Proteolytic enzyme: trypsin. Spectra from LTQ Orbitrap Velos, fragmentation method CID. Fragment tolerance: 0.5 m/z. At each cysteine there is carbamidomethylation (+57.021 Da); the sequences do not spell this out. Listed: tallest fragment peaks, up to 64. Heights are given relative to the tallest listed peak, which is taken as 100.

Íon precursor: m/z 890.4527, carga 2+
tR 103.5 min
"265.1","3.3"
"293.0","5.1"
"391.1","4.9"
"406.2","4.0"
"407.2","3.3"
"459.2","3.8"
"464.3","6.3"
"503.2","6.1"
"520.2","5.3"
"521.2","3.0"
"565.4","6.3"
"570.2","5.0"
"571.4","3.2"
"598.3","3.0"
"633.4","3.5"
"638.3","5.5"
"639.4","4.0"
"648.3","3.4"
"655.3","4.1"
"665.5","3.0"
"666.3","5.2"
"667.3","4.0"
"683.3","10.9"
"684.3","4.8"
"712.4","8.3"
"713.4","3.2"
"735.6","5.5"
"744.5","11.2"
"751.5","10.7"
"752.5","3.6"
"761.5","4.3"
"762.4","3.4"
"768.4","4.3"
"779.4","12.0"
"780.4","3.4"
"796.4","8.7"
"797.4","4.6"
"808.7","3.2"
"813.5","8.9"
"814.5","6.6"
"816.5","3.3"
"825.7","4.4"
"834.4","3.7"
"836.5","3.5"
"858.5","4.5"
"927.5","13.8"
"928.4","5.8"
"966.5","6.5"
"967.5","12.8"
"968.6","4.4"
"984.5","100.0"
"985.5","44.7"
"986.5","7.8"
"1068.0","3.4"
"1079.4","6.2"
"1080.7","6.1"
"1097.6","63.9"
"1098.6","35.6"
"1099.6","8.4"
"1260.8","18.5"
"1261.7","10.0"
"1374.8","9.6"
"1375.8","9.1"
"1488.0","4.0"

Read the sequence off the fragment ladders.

Taking the precursor at m/z 890.4527 with its charge of 2+, we get a neutral mass of 1778.891 Da.

y ions read from the C-terminal end; the starting point is water plus a proton (19.018):
y 464.3: +445.3 = a gap, left open
y 565.4: +101.1 = T
y 712.4: +147.0 = F
y 813.5: +101.1 = T
y 927.5: +114.0 = N
y 984.5: +57.0 = G
y 1097.6: +113.1 = L/I
y 1260.8: +163.2 = Y
y 1374.8: +114.0 = N
Subtract the last y ion from the whole peptide (MH+): 405.1 = a gap, left open

b-ion series, N-terminus onward, starting at 1.007 (a proton):
b2 293.0: +292.0 = a gap (could be E + Y, in either order)
b3 406.2: +113.2 = L/I
b4 520.2: +114.0 = N
b5 683.3: +163.1 = Y
b6 796.4: +113.1 = L/I

Result: (292.0 Da)LNYLGNTFT(445.3 Da), incomplete where a mass is shown. L = Leu or Ile.

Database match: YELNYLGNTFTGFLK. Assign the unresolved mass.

- YE: calculated 292.106, observed 292.0
- GFLK: calculated 445.269, observed 445.3
The whole peptide comes to 1778.888 Da, against 1778.891 measured.

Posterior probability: 99%
Assignments: 464.3 = y4 | 565.4 = y5 +T | 712.4 = y6 +F | 813.5 = y7 +T | 927.5 = y8 +N | 984.5 = y9 +G | 1097.6 = y10 +L | 1260.8 = y11 +Y | 1374.8 = y12 +N | 744.5 = y13++ +L | 293.0 = b2 +YE | 406.2 = b3 +L | 520.2 = b4 +N | 683.3 = b5 +Y | 796.4 = b6 +L | 966.5 = y9-H2O | 1080.7 = y10-NH3 | 503.2 = b4-NH3 | 666.3 = b5-NH3 | 779.4 = b6-NH3 | 836.5 = b7-NH3 | 265.1 = a2 | 655.3 = a5 | 768.4 = a6 | 967.5 = b8 or y9-NH3 | 684.3 = b5 13C | 713.4 = y6 13C | 780.4 = b6-NH3 13C | 797.4 = b6 13C | 928.4 = y8 13C | 985.5 = y9 13C | 1098.6 = y10 13C | 1261.7 = y11 13C | 1375.8 = y12 13C